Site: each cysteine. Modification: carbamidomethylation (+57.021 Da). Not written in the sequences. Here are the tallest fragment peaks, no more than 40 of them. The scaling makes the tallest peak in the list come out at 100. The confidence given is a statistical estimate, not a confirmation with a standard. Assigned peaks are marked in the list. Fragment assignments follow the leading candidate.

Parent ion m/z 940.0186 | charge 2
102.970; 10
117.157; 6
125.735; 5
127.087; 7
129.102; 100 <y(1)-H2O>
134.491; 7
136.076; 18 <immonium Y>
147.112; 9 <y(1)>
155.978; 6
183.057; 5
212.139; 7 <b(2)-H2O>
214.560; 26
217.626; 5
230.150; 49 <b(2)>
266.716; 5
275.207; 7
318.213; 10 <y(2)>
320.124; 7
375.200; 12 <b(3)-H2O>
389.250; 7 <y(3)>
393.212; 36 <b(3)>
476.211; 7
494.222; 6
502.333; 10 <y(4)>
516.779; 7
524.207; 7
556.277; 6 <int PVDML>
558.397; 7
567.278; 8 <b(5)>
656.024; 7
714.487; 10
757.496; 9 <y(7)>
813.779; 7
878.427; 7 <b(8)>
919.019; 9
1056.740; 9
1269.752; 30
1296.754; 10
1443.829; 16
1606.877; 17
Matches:
1) TKYSSPVDMLGVVLAK(+43.01)K: 0.85
2) none of these: 0.15
Mods: carbamylation on K16 | Formula: C84H143N21O25S | Calculated monoisotopic mass: 1878.0285 Da | Backbone bonds with an ion: 9 of 16 | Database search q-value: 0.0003 | Species: Mus musculus

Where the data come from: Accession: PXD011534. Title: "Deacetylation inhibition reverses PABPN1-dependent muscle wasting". The analysed material came from Mus musculus. Conditions of this sample: genotype: PABPN1 knockdown (shRNA); extract: acetyl-lysine peptide enrichment. The protein sample was treated with trypsin for digestion. Analysis was carried out on Q Exactive.